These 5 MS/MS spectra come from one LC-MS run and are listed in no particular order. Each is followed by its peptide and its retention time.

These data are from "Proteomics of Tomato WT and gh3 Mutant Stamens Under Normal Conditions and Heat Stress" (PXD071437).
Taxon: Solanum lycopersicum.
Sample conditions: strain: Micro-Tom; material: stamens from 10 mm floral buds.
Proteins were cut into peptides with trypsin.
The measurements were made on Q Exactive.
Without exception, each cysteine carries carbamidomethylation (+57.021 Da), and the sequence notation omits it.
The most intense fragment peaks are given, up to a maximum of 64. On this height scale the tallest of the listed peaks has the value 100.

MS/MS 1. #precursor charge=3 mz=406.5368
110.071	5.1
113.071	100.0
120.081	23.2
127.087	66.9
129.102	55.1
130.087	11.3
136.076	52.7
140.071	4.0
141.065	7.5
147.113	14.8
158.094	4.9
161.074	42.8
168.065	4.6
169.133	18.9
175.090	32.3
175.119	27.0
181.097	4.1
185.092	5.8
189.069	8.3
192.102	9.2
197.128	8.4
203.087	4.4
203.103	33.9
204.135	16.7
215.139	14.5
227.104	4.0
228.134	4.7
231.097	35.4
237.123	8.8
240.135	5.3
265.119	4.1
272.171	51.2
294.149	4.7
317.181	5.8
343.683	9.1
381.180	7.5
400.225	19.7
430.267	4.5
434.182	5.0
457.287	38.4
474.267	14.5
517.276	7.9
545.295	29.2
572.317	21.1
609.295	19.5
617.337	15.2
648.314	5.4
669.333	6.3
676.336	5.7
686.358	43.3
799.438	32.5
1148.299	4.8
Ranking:
* GMTELNDGKPR, 99%
Peak annotations: y(1)-NH3 158.094 | a(2) 161.074 | y(1) 175.119 | b(2) 189.069 | y(2) 272.171 | y(6)(2+) 343.683 | y(7)(2+) 400.225 | y(4) 457.287 | y(5) 572.317 | y(6)-NH3 669.333 | y(6) 686.358 | y(7) 799.438
Elution time: 28.5 minutes

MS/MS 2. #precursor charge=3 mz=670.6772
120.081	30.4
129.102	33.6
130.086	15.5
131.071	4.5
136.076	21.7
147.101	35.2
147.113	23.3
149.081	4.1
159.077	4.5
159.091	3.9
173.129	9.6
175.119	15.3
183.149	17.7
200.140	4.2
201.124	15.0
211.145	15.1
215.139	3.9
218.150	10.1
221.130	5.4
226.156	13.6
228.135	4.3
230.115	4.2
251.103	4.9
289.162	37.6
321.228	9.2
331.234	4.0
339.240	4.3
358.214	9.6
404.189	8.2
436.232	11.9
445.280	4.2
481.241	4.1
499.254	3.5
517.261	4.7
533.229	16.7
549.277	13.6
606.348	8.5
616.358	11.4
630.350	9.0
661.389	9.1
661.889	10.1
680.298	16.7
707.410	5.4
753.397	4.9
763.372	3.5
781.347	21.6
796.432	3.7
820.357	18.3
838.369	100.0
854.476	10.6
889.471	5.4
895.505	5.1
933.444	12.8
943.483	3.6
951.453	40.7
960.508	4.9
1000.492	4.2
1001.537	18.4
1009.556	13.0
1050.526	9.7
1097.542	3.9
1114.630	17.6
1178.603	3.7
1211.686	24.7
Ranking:
* LSSASAITTGAVLGTFEDNR, 99%
Peak annotations: imm F 120.081 | int(SA) 159.077 | a(2) 173.129 | y(1) 175.119 | b(2) 201.124 | int(IT) 215.139 | int(GAV) 228.135 | int(ASA) 230.115 | y(2) 289.162 | y(3) 404.189 | b(6)-H2O 499.254 | b(6) 517.261 | y(4) 533.229 | b(7) 630.350 | y(5) 680.298 | y(6) 781.347 | y(7)-H2O 820.357 | y(7) 838.369 | b(10) 889.471 | y(8)-H2O 933.444 | y(8) 951.453 | b(11) 960.508 | y(9) 1050.526
Elution time: 79.5 minutes

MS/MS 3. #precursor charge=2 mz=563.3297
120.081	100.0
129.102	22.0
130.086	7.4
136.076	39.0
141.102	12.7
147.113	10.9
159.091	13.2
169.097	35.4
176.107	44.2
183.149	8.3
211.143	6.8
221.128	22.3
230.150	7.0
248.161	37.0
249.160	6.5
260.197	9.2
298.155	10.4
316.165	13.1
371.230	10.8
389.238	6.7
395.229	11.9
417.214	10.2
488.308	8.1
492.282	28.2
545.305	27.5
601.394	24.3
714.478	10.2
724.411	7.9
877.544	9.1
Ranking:
* FTYLIVEIK, 99%
Peak annotations: imm F 120.081 | y(1)-H2O 129.102 | y(1)-NH3 130.086 | imm Y 136.076 | y(1) 147.113 | a(2) 221.128 | y(2) 260.197 | y(3)-H2O 371.230 | y(3) 389.238 | y(4) 488.308 | y(5) 601.394 | y(6) 714.478 | y(7) 877.544
Elution time: 84.3 minutes

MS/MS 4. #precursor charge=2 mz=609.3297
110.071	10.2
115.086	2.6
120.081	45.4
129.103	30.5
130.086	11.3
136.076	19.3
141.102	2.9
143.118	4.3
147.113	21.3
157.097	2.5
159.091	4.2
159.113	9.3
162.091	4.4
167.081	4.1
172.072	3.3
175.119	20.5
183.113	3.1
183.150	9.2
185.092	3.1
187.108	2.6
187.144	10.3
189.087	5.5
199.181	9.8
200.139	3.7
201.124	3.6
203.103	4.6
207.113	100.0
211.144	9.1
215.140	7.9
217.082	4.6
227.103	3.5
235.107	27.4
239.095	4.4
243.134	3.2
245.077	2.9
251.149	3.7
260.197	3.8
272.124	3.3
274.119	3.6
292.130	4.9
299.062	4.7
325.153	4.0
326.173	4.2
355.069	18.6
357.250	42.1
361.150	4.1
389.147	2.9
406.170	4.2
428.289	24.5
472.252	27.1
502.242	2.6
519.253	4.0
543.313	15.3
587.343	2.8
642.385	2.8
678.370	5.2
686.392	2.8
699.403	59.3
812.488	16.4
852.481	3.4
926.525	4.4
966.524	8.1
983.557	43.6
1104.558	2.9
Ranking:
* SFGNLGVDAPIK, 99%
Peak annotations: imm F 120.081 | y(1)-H2O 129.103 | y(1)-NH3 130.086 | y(1) 147.113 | int(GV) 157.097 | int(GN) 172.072 | int(PI-CO) 183.150 | a(2) 207.113 | int(PI) 211.144 | b(2) 235.107 | y(2) 260.197 | int(GVD) 272.124 | b(3)-H2O 274.119 | b(3) 292.130 | y(3) 357.250 | b(4)-NH3 389.147 | b(4) 406.170 | y(4) 428.289 | b(5) 519.253 | y(5) 543.313 | y(6) 642.385 | y(7) 699.403 | y(8) 812.488 | y(9) 926.525 | y(10)-NH3 966.524 | y(10) 983.557
Elution time: 65.5 minutes

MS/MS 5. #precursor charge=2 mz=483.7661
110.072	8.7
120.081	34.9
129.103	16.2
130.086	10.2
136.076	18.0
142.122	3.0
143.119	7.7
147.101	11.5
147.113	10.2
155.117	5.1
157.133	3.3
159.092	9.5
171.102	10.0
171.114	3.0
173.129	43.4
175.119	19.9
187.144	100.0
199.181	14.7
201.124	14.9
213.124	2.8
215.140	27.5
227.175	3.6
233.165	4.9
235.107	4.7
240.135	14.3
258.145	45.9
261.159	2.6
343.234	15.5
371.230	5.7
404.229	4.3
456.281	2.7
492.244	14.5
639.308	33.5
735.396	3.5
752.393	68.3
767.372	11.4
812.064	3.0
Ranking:
* TILFSTER, 95%
Peak annotations: imm F 120.081 | y(1) 175.119 | a(2) 187.144 | int(IL-CO) 199.181 | b(2) 215.140 | int(IL) 227.175 | int(LF-CO) 233.165 | int(FS) 235.107 | int(LF) 261.159 | y(4) 492.244 | y(5) 639.308 | y(6) 752.393
Elution time: 55.0 minutes